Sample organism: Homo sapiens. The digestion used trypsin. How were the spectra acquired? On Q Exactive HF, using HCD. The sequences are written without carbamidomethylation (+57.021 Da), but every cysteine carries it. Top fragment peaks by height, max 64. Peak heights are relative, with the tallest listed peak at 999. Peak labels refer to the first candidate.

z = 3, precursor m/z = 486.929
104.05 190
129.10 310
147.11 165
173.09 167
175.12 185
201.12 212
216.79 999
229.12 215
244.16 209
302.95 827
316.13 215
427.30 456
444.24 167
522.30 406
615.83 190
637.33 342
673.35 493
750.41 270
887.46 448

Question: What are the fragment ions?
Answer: 175.12 = y1 +R, 522.30 = y4 +FSL, 637.33 = y5 +D, 750.41 = y6 +I, 887.46 = y7 +H, 444.24 = y7++, 615.83 = y10++ +SQK, 673.35 = y11++ +D, 229.12 = b2 +LD, 201.12 = a2

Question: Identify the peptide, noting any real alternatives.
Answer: LDSQKHIDFSLR (0.99)

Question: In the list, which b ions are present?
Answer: b2.

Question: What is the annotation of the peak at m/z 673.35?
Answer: At m/z 673.35: y11++, corresponding to the last 11 residues (DSQKHIDFSLR), charge 2+.

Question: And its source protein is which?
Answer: Small ribosomal subunit protein uS4 (RPS9, P46781), residues 151 to 162.